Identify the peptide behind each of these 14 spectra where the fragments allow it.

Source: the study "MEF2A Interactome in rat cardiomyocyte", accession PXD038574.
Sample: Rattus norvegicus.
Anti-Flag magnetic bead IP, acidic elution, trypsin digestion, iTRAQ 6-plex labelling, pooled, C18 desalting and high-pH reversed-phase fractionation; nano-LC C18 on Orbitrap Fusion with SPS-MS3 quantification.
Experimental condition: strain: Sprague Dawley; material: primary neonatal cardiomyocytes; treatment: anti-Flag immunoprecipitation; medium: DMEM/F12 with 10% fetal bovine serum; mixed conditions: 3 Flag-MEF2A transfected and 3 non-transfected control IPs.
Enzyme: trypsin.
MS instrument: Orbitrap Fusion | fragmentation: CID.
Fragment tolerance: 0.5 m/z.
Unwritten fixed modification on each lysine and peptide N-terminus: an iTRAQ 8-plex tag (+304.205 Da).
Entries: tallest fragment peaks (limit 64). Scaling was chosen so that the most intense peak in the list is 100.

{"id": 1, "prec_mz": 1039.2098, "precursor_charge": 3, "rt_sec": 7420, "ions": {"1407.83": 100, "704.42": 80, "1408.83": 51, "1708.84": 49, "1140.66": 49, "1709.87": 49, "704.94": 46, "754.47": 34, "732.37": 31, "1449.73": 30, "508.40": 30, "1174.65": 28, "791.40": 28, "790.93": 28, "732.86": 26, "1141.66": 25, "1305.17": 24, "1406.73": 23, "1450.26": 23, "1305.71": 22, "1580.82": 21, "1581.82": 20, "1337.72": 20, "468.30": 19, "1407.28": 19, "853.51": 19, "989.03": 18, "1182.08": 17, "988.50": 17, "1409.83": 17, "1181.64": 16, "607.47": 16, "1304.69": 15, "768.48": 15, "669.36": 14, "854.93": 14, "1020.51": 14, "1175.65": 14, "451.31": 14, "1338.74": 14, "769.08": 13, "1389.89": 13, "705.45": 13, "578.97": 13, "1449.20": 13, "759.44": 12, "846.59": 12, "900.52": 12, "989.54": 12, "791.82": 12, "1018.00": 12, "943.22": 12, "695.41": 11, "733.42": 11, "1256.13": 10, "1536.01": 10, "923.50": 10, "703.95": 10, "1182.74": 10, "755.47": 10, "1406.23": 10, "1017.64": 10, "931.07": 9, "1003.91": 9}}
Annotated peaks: 451.31 is y(1); 508.40 is y(2); 607.47 is y(3); 754.47 is y(4); 853.51 is y(5); 1140.66 is y(8); 1407.83 is y(11); 704.42 is y(11)^2; 1536.01 is y(12); 768.48 is y(12)^2; 846.59 is y(14)^2; 468.30 is b(1); 988.50 is b(7); 1174.65 is b(9); 1337.72 is b(10); 1580.82 is b(13); 790.93 is b(13)^2; 1708.84 is b(14); 854.93 is b(14)^2; 1182.08 is b(21)^2; 1304.69 is b(23)^2; 1389.89 is y(11)-H2O; 1406.73 is b(11)-H2O; 732.37 is b(12)-H2O^2; 759.44 is y(12)-H2O^2 or b(5)-NH3; 755.47 is y(4) isotope; 1141.66 is y(8) isotope; 1175.65 is b(9) isotope; 1338.74 is b(10) isotope; 1408.83 is y(11) isotope; 1581.82 is b(13) isotope; 1709.87 is b(14) isotope
Interpretation: YGGPPPDSVYSGVQPGIGTEVFVGK (99%)

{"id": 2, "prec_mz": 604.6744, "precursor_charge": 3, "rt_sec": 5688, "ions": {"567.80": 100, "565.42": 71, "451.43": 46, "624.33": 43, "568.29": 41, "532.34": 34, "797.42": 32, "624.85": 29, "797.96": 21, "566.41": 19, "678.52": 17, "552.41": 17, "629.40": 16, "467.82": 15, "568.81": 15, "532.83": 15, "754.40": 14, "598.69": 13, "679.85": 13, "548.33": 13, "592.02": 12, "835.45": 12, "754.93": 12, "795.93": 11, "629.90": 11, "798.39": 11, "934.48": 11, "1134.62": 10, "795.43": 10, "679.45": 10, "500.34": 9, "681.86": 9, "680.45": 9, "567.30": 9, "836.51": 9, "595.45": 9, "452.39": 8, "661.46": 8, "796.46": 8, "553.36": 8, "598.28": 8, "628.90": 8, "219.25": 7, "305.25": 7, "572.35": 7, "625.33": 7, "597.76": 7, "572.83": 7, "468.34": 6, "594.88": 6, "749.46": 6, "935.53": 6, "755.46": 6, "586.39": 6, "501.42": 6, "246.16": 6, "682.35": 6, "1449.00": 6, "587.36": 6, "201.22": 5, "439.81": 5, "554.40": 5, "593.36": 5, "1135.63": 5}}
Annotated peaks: 451.43 is y(1); 565.42 is y(2); 678.52 is y(3); 749.46 is y(4); 439.81 is y(5)^2; 835.45 is b(5); 934.48 is b(6); 467.82 is b(6)^2; 532.34 is b(7)^2; 1134.62 is b(8); 567.80 is b(8)^2; 624.33 is b(9)^2; 681.86 is b(10)^2; 548.33 is y(2)-NH3; 661.46 is y(3)-NH3; 598.69 is parent-H2O^3; 452.39 is y(1) isotope; 566.41 is y(2) isotope; 679.45 is y(3) isotope; 935.53 is b(6) isotope; 1135.63 is b(8) isotope
Interpretation: TNSDIVEALNK (99%)

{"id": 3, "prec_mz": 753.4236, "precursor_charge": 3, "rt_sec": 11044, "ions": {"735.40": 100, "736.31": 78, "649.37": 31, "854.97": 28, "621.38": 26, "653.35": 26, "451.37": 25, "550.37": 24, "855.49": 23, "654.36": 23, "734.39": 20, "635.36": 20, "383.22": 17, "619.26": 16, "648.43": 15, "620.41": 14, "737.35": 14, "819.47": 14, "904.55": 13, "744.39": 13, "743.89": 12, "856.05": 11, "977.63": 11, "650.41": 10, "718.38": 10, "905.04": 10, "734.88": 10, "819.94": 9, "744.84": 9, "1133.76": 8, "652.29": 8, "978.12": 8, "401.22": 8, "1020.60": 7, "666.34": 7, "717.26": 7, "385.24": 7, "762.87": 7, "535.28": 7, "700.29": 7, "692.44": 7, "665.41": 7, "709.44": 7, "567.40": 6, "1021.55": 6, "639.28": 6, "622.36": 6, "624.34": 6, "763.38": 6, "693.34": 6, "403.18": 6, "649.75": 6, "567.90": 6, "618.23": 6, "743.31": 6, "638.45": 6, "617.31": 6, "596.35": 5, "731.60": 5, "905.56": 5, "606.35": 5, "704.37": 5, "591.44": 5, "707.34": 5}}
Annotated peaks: 451.37 is y(1); 550.37 is y(2); 621.38 is y(3); 734.39 is y(4); 648.43 is y(9)^2; 1133.76 is b(8); 567.40 is b(8)^2; 762.87 is b(11)^2; 854.97 is b(13)^2; 904.55 is b(14)^2; 819.47 is b(12)^2 or y(12)^2
Interpretation: ADMVIEAVFEDLAVK (90%)

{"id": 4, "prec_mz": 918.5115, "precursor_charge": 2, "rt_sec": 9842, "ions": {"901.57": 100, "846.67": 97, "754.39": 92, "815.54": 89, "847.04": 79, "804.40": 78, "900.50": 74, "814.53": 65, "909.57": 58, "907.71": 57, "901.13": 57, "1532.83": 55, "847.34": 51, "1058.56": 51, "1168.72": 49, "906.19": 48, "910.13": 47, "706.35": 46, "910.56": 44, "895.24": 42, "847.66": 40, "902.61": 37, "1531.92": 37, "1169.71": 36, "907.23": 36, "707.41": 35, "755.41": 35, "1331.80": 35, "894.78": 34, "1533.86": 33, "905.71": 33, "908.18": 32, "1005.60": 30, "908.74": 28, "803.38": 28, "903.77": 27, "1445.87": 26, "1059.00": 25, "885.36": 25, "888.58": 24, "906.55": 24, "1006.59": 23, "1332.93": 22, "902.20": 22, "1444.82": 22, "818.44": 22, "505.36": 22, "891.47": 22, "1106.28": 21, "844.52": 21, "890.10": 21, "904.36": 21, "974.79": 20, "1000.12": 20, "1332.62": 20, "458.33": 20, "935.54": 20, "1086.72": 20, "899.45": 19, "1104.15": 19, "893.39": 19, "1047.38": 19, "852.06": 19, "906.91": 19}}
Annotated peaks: 458.33 is y(4); 847.34 is y(7); 1005.60 is y(9); 1168.72 is y(10); 1331.80 is y(11); 1444.82 is y(12); 505.36 is b(2); 909.57 is parent-H2O^2; 1006.59 is y(9) isotope; 1169.71 is y(10) isotope; 1332.62 is y(11) isotope
Interpretation: SLYYASFLEALVR (90%)

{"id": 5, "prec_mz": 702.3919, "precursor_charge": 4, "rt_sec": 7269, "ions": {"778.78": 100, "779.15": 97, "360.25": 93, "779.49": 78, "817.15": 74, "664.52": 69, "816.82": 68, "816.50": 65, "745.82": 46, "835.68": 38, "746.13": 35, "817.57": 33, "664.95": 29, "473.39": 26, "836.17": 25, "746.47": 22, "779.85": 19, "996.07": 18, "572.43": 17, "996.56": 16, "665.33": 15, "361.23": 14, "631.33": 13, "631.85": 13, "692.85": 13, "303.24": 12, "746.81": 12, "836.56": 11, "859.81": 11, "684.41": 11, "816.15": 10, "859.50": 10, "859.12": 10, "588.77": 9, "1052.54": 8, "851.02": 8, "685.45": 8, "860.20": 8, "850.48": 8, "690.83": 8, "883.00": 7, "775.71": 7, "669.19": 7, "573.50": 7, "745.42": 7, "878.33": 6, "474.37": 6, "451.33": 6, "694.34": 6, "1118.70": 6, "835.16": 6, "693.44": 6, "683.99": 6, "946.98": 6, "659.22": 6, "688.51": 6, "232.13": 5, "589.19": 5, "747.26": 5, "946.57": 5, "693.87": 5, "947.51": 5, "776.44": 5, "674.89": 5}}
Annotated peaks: 232.13 is y(2); 303.24 is y(3); 360.25 is y(4); 473.39 is y(5); 572.43 is y(6); 816.50 is y(8); 946.57 is b(11)^2; 996.07 is b(12)^2; 1052.54 is b(13)^2; 361.23 is y(4) isotope; 474.37 is y(5) isotope; 573.50 is y(6) isotope
Interpretation: VPEEEKETNVQVLMVLGAGR (90%)

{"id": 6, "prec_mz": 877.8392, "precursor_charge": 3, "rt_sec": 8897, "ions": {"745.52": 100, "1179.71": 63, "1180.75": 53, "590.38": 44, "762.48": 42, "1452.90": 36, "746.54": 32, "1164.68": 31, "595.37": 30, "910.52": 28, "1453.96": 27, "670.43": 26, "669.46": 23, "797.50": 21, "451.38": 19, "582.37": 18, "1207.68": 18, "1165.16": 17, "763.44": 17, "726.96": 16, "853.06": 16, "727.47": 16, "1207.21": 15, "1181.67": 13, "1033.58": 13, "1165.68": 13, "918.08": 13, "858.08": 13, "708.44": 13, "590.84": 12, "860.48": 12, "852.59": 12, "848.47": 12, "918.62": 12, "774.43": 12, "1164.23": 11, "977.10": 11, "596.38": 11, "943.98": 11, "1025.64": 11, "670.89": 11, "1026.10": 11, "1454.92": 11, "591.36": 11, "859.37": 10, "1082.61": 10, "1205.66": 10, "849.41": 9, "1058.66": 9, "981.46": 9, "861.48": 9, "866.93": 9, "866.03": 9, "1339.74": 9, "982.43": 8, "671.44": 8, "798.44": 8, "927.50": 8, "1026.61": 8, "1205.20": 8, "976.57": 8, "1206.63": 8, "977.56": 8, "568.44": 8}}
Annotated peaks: 451.38 is y(1); 582.37 is y(2); 669.46 is y(3); 797.50 is y(4); 910.52 is y(5); 981.46 is y(6); 1082.61 is y(7); 1179.71 is y(8); 590.38 is y(8)^2; 943.98 is y(15)^2; 745.52 is b(4); 1339.74 is b(10); 670.43 is b(10)^2; 1452.90 is b(11); 726.96 is b(11)^2; 918.08 is b(15)^2; 1025.64 is b(17)^2; 852.59 is b(14)-H2O^2; 746.54 is b(4) isotope; 798.44 is y(4) isotope; 1180.75 is y(8) isotope; 1453.96 is b(11) isotope
Interpretation: VELVPPTLGEIPTAIQSMK (99%)

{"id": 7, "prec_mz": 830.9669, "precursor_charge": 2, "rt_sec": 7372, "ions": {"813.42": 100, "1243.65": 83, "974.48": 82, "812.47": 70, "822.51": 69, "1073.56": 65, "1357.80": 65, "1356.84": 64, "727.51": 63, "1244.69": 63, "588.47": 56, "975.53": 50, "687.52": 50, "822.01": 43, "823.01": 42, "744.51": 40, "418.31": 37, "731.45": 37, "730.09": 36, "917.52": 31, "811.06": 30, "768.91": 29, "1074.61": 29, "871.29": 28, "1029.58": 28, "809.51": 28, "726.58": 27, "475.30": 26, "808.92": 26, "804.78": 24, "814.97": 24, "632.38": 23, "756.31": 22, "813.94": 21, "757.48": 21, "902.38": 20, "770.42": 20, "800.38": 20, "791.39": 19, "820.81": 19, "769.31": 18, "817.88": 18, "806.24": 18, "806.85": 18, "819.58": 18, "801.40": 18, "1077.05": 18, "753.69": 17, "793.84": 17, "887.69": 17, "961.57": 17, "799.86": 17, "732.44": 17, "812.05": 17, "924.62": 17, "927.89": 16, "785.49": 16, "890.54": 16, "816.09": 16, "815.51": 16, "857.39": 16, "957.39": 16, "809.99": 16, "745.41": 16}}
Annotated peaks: 632.38 is y(5); 731.45 is y(6); 917.52 is y(7); 974.48 is y(8); 1073.56 is y(9); 1243.65 is y(11); 418.31 is b(1); 475.30 is b(2); 588.47 is b(3); 687.52 is b(4); 744.51 is b(5); 1029.58 is b(7); 726.58 is b(5)-H2O; 822.01 is parent-H2O^2; 732.44 is y(6) isotope; 745.41 is b(5) isotope; 975.53 is y(8) isotope; 1074.61 is y(9) isotope; 1244.69 is y(11) isotope
Interpretation: LGLVGWVQNTNR (99%)

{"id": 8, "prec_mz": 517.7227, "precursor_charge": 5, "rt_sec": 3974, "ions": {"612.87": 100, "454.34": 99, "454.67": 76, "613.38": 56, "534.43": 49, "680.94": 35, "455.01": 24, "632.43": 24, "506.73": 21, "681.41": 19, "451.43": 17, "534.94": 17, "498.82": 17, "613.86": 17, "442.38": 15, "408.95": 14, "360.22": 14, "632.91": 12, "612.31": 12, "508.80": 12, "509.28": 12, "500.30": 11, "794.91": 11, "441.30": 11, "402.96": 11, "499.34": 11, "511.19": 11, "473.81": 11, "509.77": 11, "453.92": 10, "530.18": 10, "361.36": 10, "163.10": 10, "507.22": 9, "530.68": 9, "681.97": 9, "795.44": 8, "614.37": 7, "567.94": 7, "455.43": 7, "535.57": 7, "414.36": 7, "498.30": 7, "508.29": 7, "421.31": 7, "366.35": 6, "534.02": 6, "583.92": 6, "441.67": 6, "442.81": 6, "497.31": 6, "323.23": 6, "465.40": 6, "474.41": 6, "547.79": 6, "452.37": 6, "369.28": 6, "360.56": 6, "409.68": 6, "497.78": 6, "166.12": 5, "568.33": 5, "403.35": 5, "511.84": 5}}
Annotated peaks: 451.43 is y(1); 442.38 is y(2)^2; 534.43 is y(4)^2; 583.92 is y(5)^2; 632.43 is y(6)^2; 680.94 is y(7)^2; 454.34 is y(7)^3; 369.28 is b(1)^2; 612.87 is b(5)^2; 794.91 is b(9)^2; 452.37 is y(1) isotope
Interpretation: KEETQPPVALKK (99%)

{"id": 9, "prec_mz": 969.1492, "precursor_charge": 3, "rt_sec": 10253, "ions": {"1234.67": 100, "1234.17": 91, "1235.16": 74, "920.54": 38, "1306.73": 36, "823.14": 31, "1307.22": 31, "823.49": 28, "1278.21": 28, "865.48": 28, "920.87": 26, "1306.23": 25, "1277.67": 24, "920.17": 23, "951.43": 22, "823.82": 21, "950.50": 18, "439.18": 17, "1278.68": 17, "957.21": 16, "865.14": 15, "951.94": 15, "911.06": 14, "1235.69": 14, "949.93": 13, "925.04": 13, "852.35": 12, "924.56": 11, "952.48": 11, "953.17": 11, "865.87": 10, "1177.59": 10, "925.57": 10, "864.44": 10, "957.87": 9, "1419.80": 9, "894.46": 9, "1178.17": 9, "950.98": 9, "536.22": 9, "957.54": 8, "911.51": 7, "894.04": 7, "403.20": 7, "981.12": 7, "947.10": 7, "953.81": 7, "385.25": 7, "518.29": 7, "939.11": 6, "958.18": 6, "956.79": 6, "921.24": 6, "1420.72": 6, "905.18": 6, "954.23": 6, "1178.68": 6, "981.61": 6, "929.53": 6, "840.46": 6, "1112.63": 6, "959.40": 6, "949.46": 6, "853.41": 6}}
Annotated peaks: 439.18 is y(4); 1419.80 is y(12); 894.46 is b(14)^2; 1177.59 is b(19)^2; 1234.17 is b(20)^2; 1277.67 is b(21)^2; 1306.23 is b(22)^2; 951.43 is b(15)^2 or y(17)-H2O^2; 1420.72 is y(12) isotope
Interpretation: GVEIEGPLSAQTNWDIAHMISGFE (60%) / something unlisted (40%)

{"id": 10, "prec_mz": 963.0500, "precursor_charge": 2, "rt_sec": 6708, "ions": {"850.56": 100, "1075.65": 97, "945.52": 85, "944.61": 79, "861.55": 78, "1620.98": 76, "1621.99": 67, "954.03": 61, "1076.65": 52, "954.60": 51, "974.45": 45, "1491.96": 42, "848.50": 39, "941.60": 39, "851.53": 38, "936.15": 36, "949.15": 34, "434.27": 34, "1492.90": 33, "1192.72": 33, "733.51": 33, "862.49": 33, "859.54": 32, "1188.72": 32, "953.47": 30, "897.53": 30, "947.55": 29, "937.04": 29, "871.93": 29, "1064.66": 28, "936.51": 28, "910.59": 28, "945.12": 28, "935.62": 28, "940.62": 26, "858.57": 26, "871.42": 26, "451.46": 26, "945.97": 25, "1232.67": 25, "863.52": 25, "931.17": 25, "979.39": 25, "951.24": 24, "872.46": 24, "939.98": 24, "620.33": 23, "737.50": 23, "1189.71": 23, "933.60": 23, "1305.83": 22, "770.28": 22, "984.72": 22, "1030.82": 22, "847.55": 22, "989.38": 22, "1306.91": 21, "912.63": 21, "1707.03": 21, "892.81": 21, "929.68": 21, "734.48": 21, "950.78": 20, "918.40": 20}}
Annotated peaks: 451.46 is y(1); 737.50 is y(4); 850.56 is y(5); 1064.66 is y(7); 1192.72 is y(8); 1305.83 is y(9); 1491.96 is y(10); 434.27 is b(1); 620.33 is b(2); 733.51 is b(3); 861.55 is b(4); 1075.65 is b(6); 1188.72 is b(7); 947.55 is y(6)-H2O; 954.03 is parent-H2O^2; 851.53 is y(5) isotope; 862.49 is b(4) isotope; 1076.65 is b(6) isotope; 1189.71 is b(7) isotope; 1306.91 is y(9) isotope; 1492.90 is y(10) isotope
Interpretation: EWLQVDLGTQK (99%)

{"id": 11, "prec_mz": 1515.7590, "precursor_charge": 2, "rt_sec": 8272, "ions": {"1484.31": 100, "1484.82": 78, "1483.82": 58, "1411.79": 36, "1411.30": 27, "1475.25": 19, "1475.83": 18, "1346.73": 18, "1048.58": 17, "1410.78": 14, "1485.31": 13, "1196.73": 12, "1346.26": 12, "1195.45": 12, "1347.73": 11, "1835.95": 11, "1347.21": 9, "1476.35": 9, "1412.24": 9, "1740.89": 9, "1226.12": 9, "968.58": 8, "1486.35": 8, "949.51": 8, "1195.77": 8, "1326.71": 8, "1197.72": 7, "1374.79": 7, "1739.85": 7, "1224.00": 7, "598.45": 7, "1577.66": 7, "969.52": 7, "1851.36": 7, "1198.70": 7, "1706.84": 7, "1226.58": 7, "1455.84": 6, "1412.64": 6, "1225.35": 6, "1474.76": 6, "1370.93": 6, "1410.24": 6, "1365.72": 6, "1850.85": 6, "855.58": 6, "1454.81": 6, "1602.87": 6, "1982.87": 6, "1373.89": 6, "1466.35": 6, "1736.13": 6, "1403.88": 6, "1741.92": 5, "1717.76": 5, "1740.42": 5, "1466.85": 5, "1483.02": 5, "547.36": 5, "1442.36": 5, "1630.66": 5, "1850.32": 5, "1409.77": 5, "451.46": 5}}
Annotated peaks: 451.46 is y(1); 598.45 is y(2); 855.58 is y(4); 968.58 is y(5); 1197.72 is y(7); 1454.81 is y(9); 1835.95 is y(12); 1982.87 is y(13); 547.36 is b(2); 949.51 is b(7); 1048.58 is b(8); 1195.45 is b(9); 1411.79 is b(11)-H2O; 1198.70 is y(7) isotope; 1455.84 is y(9) isotope
Interpretation: LEGGSSNVFSM(+15.99)FEQTQIQEFK (90%)

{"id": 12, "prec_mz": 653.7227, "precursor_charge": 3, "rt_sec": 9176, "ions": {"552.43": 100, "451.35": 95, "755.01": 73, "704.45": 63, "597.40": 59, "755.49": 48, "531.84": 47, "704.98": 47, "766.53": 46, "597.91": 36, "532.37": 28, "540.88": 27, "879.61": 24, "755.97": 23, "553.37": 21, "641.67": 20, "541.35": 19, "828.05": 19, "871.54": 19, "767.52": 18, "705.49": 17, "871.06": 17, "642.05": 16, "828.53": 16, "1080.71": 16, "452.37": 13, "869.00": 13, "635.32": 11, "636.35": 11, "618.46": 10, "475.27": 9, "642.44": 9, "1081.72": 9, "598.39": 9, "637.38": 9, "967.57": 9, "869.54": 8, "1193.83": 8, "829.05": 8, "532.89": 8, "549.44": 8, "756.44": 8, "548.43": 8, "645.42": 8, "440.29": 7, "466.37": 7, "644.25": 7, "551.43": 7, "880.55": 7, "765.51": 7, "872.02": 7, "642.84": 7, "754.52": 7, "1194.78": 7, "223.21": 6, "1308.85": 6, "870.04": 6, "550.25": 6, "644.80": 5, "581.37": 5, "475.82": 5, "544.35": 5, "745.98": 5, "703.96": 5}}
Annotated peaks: 451.35 is y(1); 552.43 is y(2); 766.53 is y(4); 879.61 is y(5); 440.29 is y(5)^2; 618.46 is b(3); 765.51 is b(4); 967.57 is b(6); 1080.71 is b(7); 540.88 is b(7)^2; 1193.83 is b(8); 597.40 is b(8)^2; 1308.85 is b(9); 704.45 is b(10)^2; 755.01 is b(11)^2; 531.84 is b(7)-H2O^2; 745.98 is b(11)-H2O^2; 452.37 is y(1) isotope; 553.37 is y(2) isotope; 767.52 is y(4) isotope; 880.55 is y(5) isotope; 1081.72 is b(7) isotope
Interpretation: LTVFTTLIDVTK (99%)

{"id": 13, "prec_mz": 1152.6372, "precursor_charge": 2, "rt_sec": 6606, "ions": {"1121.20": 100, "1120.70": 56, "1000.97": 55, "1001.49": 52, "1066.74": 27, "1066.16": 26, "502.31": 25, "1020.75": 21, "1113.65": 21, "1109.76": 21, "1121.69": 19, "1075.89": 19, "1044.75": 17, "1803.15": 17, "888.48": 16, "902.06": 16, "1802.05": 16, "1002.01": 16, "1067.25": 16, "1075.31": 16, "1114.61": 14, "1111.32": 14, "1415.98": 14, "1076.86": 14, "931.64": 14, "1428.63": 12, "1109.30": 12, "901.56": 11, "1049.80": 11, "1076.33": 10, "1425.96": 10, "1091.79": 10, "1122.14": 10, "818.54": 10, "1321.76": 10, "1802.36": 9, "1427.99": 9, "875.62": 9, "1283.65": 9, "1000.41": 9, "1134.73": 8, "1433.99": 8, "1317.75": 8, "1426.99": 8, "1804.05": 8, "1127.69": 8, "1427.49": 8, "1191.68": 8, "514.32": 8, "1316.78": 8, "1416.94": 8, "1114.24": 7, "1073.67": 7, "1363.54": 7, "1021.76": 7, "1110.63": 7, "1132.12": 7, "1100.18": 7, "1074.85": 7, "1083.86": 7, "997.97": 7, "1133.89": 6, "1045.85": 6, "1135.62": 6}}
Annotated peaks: 514.32 is y(4); 1113.65 is y(9); 818.54 is b(5); 931.64 is b(6); 1044.75 is b(7); 1191.68 is b(8); 1425.96 is b(10); 1000.97 is b(15)^2; 1045.85 is b(7) isotope; 1426.99 is b(10) isotope
Interpretation: LSSLIILM(+15.99)PHHVEPLER (90%)

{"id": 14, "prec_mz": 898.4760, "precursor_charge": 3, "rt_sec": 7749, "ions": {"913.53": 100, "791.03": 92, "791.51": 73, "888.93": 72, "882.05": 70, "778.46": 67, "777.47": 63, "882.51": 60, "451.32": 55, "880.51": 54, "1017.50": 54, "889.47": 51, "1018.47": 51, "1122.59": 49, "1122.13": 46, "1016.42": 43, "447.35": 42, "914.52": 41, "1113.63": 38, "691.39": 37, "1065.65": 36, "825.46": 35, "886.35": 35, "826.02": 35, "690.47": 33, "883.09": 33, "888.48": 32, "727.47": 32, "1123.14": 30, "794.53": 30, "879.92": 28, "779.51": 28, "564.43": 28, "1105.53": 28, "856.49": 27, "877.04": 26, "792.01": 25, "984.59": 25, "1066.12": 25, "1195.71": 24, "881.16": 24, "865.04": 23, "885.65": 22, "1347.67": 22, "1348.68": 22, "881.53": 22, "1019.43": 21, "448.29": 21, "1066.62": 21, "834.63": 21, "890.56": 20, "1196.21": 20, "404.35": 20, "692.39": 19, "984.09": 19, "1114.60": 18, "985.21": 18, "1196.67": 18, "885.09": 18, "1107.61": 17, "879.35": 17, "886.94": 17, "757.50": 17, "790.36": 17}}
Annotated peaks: 451.32 is y(3); 564.43 is y(4); 727.47 is y(5); 856.49 is y(6); 913.53 is y(7); 1113.63 is y(9); 885.09 is y(16)^2; 404.35 is b(1); 757.50 is b(5); 691.39 is b(12)^2; 791.03 is b(14)^2; 834.63 is b(15)^2; 984.09 is b(18)^2; 1065.65 is b(19)^2; 1122.59 is b(20)^2; 1195.71 is b(21)^2; 882.05 is b(16)-H2O^2; 447.35 is a(2); 914.52 is y(7) isotope; 1114.60 is y(9) isotope
Interpretation: VAGPQPAQTGVAQASLGEYLFER (90%)